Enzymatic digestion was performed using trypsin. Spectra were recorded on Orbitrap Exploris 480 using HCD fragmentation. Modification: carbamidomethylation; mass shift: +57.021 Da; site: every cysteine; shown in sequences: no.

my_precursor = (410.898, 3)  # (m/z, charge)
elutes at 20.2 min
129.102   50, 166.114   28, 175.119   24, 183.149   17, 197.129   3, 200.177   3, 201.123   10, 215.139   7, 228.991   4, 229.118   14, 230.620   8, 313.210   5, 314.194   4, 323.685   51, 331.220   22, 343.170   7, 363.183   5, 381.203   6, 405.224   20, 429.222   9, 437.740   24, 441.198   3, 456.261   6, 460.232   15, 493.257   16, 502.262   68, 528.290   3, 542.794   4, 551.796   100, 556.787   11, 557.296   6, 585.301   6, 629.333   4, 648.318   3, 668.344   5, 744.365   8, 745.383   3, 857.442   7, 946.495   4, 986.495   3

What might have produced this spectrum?
KVELDTVDRR [almost certain]

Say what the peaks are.
166.114 is y2(2+); 175.119 is y1; 200.177 is a2; 201.123 is int. TV; 229.118 is int. VE; 313.210 is y2-H2O; 314.194 is y2-NH3; 323.685 is y5(2+); 331.220 is y2; 381.203 is y6(2+); 405.224 is p-NH3(3+); 429.222 is y3-NH3; 437.740 is y7(2+); 493.257 is y8-H2O(2+); 502.262 is y8(2+); 528.290 is y4-NH3; 542.794 is y9-H2O(2+); 551.796 is y9(2+); 629.333 is y5-NH3; 744.365 is y6-NH3; 857.442 is y7-NH3; 986.495 is y8-NH3